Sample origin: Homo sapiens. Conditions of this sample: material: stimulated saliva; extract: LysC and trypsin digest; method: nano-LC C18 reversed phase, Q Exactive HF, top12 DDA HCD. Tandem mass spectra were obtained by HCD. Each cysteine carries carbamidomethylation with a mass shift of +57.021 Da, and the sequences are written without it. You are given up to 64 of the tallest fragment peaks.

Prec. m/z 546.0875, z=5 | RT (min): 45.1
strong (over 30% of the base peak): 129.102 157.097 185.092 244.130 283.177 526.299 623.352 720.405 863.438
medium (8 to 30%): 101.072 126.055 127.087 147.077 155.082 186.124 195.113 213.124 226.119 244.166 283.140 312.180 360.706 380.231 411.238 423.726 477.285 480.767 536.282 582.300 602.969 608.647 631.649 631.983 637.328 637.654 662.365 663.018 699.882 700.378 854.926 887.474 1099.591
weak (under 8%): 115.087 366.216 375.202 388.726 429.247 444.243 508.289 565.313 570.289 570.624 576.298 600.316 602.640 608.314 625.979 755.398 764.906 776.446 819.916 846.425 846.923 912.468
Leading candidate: SPPGKPQGPPQQEGNKPQGPPPPGKPQ (confidence 99%)
Mods: none; Theoretical neutral mass: 2725.3936 Da; Precursor error: +2.7 ppm; Source protein: Basic salivary proline-rich protein 4 (PRB4, P10163); Residues: 241-267; Species: Homo sapiens; Neutral mass: 2725.401 Da; Residues whose order the peaks leave open: S1-P2, P3-G8, P10-Q11, G14-K16, P17-G19, G24-K25
Annotated peaks: 147.08 = y(1) | 244.13 = y(2) | 429.25 = y(4) | 526.30 = y(5) | 623.35 = y(6) | 312.18 = y(6)++ | 720.41 = y(7) | 360.71 = y(7)++ | 1099.59 = y(11) | 699.88 = y(14)++ | 185.09 = b(2) | 375.20 = b(8)++ | 423.73 = b(9)++ | 536.28 = b(11)++ | 600.32 = b(12)++ | 637.33 = b(19)+++ | 226.12 = y(2)-H2O | 411.24 = y(4)-H2O | 755.40 = y(15)-H2O++ | 819.92 = y(16)-NH3++ | 157.10 = a(2) | 127.09 = int PG-CO | 155.08 = int PG | 186.12 = int GK | 195.11 = int PP | 283.14 = int PQG | 283.18 = int PGK | 380.23 = int PPGK | 477.29 = int PPGKP | 508.29 = int PGKPQ | 565.31 = int PGKPQG | 101.07 = imm Q | 700.38 = y(14)++ isotope